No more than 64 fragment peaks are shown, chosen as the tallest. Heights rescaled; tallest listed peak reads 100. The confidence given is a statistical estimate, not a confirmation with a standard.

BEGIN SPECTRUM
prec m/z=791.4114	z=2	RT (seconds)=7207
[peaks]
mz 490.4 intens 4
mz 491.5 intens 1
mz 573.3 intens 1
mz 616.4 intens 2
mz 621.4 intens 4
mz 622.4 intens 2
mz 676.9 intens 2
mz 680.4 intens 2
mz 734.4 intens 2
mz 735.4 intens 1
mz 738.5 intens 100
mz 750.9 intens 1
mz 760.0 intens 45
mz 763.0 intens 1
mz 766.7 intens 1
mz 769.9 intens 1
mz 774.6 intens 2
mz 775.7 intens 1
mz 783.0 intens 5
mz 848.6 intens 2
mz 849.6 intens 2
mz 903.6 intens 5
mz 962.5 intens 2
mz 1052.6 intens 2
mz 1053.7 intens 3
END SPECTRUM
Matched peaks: 490.4 y3, 491.5 y3 iso1, 621.4 y4
Peptide: TEEGLGFNIMGGK[+229.1629] 85%; alternatively anything else 15%
Formula: C66[13C]4H113N16[15N]O22S
Calculated monoisotopic mass: 1580.8071 Da
Error: +0.7 ppm
Matched intensity: 5%
Bonds covered: 2 of 12
Species: Homo sapiens

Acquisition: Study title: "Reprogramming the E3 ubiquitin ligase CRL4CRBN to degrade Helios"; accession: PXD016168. The analysed material came from Homo sapiens. Conditions of this sample: run type: fraction series; strain: Jurkat; material: cells; health: T-cell acute lymphoblastic leukemia cell line; time: 4 hours; tmt channels: vehicle (DMSO) x3, ALV1 1 µM, ALV2 1 µM; fraction: 16. Protein cleavage by trypsin. Fragment spectra were generated by CID and measured on Orbitrap Fusion Lumos. Fragment tolerance: 0.5 m/z.